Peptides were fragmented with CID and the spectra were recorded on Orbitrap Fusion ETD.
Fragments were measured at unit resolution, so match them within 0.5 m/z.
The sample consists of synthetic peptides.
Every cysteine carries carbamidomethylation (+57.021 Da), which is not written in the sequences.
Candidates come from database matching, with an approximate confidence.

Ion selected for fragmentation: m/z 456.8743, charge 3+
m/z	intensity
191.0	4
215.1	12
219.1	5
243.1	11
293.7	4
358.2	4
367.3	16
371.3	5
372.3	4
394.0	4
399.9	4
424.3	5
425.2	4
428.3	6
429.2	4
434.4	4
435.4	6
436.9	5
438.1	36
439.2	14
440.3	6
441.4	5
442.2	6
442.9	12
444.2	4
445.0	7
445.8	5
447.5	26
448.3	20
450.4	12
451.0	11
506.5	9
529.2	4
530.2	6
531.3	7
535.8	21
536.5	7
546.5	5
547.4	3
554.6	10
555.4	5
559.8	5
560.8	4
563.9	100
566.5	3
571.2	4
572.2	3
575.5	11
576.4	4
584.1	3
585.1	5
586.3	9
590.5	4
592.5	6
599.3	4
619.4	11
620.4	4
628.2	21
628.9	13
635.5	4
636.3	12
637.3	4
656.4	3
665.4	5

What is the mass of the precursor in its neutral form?
It comes to 1367.601 Da, via (m/z − 1.00728) × 3.

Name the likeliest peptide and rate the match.
#1 LEDYDFGASHSK - confident

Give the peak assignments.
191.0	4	unassigned
215.1	12	a2
219.1	5	unassigned
243.1	11	b2
293.7	4	unassigned
358.2	4	unassigned
367.3	16	y7(2+)
371.3	5	y3
372.3	4	unassigned
394.0	4	unassigned
399.9	4	unassigned
424.3	5	unassigned
425.2	4	unassigned
428.3	6	unassigned
429.2	4	unassigned
434.4	4	unassigned
435.4	6	unassigned
436.9	5	unassigned
438.1	36	unassigned
439.2	14	unassigned
440.3	6	unassigned
441.4	5	unassigned
442.2	6	unassigned
442.9	12	unassigned
444.2	4	unassigned
445.0	7	unassigned
445.8	5	unassigned
447.5	26	unassigned
448.3	20	unassigned
450.4	12	unassigned
451.0	11	prec-H2O(3+)
506.5	9	y9(2+)
529.2	4	y5
530.2	6	unassigned
531.3	7	unassigned
535.8	21	unassigned
536.5	7	unassigned
546.5	5	unassigned
547.4	3	unassigned
554.6	10	unassigned
555.4	5	unassigned
559.8	5	unassigned
560.8	4	unassigned
563.9	100	y10(2+)
566.5	3	unassigned
571.2	4	unassigned
572.2	3	unassigned
575.5	11	unassigned
576.4	4	unassigned
584.1	3	unassigned
585.1	5	unassigned
586.3	9	y6
590.5	4	unassigned
592.5	6	unassigned
599.3	4	unassigned
619.4	11	unassigned
620.4	4	unassigned
628.2	21	y11(2+)
628.9	13	unassigned
635.5	4	unassigned
636.3	12	b5
637.3	4	b5 isotope
656.4	3	unassigned
665.4	5	unassigned